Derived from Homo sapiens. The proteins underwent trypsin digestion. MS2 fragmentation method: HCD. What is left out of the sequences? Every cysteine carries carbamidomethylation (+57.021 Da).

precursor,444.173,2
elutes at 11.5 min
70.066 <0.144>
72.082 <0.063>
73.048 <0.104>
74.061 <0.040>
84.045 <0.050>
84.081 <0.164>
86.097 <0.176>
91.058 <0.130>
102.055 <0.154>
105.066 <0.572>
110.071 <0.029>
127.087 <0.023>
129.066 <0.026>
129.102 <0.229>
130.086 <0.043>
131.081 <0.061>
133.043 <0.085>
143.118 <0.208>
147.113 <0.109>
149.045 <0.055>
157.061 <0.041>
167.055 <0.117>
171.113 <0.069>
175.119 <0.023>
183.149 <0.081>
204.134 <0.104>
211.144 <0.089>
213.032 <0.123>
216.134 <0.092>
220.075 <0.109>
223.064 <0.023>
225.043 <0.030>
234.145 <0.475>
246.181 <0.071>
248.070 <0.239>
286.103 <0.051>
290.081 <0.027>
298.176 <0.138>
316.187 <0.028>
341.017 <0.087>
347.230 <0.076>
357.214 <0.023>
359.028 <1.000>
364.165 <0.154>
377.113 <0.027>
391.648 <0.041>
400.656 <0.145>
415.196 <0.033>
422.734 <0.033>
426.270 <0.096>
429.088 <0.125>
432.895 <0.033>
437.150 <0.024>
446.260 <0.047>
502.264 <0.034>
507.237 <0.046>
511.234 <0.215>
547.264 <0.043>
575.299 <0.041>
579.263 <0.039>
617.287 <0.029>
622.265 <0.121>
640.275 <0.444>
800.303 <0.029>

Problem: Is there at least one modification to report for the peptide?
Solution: Negative.

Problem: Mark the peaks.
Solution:
84.045 → Imm-E-H2O
84.081 → Imm-K-NH3
102.055 → Imm-E
129.102 → y1-H2O
130.086 → y1-NH3
133.043 → Imm-C(cam)
147.113 → y1
204.134 → y2
220.075 → a2
248.070 → b2
364.165 → y3
377.113 → b3
391.648 → y6-H2O^2+
400.656 → y6^2+
437.150 → int CEF
511.234 → y4
622.265 → y5-H2O
640.275 → y5
800.303 → y6

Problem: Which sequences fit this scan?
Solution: SCEFCGK 99%

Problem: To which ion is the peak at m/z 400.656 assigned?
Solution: m/z 400.656 is y6^2+: the last 6 residues (CEFCGK), charge 2+.